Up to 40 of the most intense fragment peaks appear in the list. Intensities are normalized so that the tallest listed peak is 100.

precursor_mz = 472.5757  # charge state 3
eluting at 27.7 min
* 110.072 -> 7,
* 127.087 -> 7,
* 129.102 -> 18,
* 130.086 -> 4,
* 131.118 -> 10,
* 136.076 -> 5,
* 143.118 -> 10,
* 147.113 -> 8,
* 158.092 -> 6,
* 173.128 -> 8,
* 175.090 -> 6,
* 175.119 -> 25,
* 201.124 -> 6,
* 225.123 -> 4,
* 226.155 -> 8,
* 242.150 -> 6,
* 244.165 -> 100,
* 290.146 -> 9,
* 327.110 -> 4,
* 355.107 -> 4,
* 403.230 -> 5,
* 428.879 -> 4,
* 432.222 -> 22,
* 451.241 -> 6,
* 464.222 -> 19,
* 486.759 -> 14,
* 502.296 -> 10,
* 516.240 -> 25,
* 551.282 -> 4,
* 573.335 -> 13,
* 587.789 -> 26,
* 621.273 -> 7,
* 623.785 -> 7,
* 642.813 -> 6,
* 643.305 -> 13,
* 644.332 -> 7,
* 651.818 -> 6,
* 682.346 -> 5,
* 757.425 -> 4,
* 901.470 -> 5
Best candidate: IQSDAGSLKPEDR
Conf.: high, 99%
Elemental formula: C58H98N18O23
Theoretical neutral mass: 1414.7052 Da
Precursor mass error: +0.0 ppm
Source protein: Exportin-1/Importin-beta-like domain-containing protein (AXG93_812s1210, A0A176W0B0)
Observed mass: 1414.705 Da
Fragment assignments:
587.789: y(11)++
175.119: y(1)+
516.240: y(4)+
486.759: y(9)++
643.305: y(12)-NH3++
290.146: y(2)+
644.332: y(5)+
242.150: b(2)+
651.818: y(12)++
642.813: y(12)-H2O++
451.241: y(8)++
158.092: y(1)-NH3+
901.470: y(8)+
757.425: y(6)+
225.123: b(2)-NH3+

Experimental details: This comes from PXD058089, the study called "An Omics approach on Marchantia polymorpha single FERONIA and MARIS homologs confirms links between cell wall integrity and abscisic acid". Biological source: Marchantia polymorpha. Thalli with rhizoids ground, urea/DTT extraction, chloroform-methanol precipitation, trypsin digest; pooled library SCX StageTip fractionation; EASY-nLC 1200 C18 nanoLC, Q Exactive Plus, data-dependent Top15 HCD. Sample conditions: run type: fraction series; material: thallus with rhizoids; pooled conditions: Tak-1, Tak-2, Mpfer-1, Mpmri-1; extract: strong cation exchange fractionation; fraction: SCX fraction 6. Cleavage enzyme: trypsin. Spectra were acquired by HCD fragmentation; the instrument was Q Exactive Plus.